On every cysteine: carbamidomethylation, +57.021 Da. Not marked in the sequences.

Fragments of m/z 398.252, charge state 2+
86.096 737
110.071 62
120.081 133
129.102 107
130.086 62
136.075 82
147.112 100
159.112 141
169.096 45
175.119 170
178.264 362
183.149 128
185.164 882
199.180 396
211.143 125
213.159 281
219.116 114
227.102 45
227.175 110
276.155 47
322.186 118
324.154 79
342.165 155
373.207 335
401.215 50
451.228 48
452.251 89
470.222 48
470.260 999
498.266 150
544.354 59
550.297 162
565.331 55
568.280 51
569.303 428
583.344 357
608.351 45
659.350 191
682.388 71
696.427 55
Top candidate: VILPPEK
ID confidence: 98%
Calculated mass: 794.4902 Da; Explained intensity: 65%; Bonds covered: 6 of 6; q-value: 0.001; Neutral mass: 794.489 Da; Order taken from the database: none
Ion assignments:
  470.260 y4
  185.164 a2
  86.096 imm. L/I
  199.180 internal-IL-28
  583.344 y5
  373.207 y3
  213.159 b2
  183.149 internal-LP-28
  211.143 internal-LP
  227.175 internal-IL
  129.102 y1-18
  147.112 y1
  452.251 y4-18
  324.154 internal-PPE
  130.086 y1-17
  696.427 y6
  565.331 y5-18
  276.155 y2
  227.102 internal-PE

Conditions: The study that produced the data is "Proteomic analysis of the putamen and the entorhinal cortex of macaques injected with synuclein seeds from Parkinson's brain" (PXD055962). Putamen and entorhinal cortex patches lysed in RIPA; 5 µg protein short SDS-PAGE, in-gel trypsin digestion, peptide extraction; label-free LC-MS/MS on Orbitrap Fusion Lumos. Sample details: organism: Papio (baboon). The enzyme used for digestion was trypsin. The instrument was Orbitrap Fusion Lumos, and the fragmentation method was HCD.